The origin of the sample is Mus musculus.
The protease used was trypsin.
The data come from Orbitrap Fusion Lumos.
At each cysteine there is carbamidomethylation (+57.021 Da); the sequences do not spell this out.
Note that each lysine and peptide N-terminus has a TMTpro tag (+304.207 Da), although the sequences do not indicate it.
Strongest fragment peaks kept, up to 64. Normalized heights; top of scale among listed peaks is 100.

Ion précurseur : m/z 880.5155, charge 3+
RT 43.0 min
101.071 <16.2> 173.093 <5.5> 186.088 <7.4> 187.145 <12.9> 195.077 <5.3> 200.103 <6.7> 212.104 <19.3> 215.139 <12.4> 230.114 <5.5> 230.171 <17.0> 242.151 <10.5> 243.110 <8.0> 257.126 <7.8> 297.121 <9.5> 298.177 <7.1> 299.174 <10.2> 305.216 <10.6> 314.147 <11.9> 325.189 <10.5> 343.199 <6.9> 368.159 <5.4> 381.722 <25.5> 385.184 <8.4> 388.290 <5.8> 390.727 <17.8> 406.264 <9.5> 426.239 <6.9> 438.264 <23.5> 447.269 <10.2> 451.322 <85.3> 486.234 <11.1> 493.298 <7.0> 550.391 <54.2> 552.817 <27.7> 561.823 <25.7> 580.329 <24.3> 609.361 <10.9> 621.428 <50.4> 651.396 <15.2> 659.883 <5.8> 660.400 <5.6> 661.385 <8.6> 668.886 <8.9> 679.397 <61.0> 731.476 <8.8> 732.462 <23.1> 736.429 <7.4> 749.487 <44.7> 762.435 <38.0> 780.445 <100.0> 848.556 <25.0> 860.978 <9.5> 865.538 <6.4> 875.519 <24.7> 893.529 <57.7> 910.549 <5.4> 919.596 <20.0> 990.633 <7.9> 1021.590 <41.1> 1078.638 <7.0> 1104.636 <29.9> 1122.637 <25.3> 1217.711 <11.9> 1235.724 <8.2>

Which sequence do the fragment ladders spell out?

The neutral mass calculated from the precursor m/z 880.5155 and charge 3+ is 2638.525 Da.

y-ion ladder, read starting at the C-terminus, from H2O plus a proton (19.018):
y1 451.322: +432.304 = K(+304.21)
y2 550.391: +99.069 = V
y3 621.428: +71.037 = A
y4 749.487: +128.059 = Q
y5 848.556: +99.069 = V
y6 919.596: +71.040 = A
y7 990.633: +71.037 = A
From the final y ion to the full peptide (MH+): 1648.90 = a gap (residues unknown)

For the b series, read from the N-terminus and start from a proton (1.007):
b1 406.264: +405.257 = T with the terminal +304.21
b2 493.298: +87.034 = S
b3 580.329: +87.031 = S
b4 679.397: +99.068 = V
b5 780.445: +101.048 = T
b6 893.529: +113.084 = L/I
b7 1021.590: +128.061 = Q
b8 1122.637: +101.047 = T
b9 1235.724: +113.087 = L/I

b 1235.724 plus y 990.633 differs from the neutral mass plus two protons by 414.18 = a gap (residues unknown)

Partial sequence: TSSVTLQTL<gap 414.18>AAVQAVK. I and L are not distinguished.

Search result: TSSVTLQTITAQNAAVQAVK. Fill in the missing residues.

- TAQN: calculated 414.186, observed 414.18
Its calculated mass is 2638.515 Da, and the precursor gives 2638.525.

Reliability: 99%
Ion assignments: 101.071 is imm Q | 173.093 is TA internal | 186.088 is NA internal | 187.145 is TL-CO internal | 200.103 is AQ internal | 212.104 is QT-H2O internal | 215.139 is TL internal | 230.114 is QT internal | 242.151 is LQ internal | 243.110 is QN internal | 257.126 is NAA internal | 299.174 is AVQ internal | 305.216 is intact tag | 314.147 is AQN internal | 325.189 is TLQ-H2O internal | 343.199 is TLQ internal | 385.184 is AQNA internal | 406.264 is b1+ | 451.322 is y1+ | 493.298 is b2+ | 550.391 is y2+ | 580.329 is b3+ | 621.428 is y3+ | 661.385 is b4-H2O+ | 679.397 is b4+ | 731.476 is y4-H2O+ | 732.462 is y4-NH3+ | 749.487 is y4+ | 762.435 is b5-H2O+ | 780.445 is b5+ | 848.556 is y5+ | 865.538 is a6+ | 875.519 is b6-H2O+ | 893.529 is b6+ | 919.596 is y6+ | 990.633 is y7+ | 1021.590 is b7+ | 1104.636 is b8-H2O+ | 1122.637 is b8+ | 1217.711 is b9-H2O+ | 1235.724 is b9+